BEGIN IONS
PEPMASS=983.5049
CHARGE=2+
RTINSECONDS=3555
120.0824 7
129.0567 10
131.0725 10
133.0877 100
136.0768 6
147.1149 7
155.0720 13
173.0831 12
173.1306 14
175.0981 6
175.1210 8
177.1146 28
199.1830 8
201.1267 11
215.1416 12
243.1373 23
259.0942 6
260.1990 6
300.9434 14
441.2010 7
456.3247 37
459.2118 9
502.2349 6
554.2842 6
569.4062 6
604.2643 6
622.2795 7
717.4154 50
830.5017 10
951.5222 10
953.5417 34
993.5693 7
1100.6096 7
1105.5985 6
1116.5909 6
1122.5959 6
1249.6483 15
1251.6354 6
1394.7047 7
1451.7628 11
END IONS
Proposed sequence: none found

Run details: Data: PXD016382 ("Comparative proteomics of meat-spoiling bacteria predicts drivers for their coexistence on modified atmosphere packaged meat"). Conditions of this sample: material: bacterial cells; medium: meat simulation medium; time: exponential growth phase. Digested with trypsin. MS instrument: Q Exactive HF-X | fragmentation: HCD.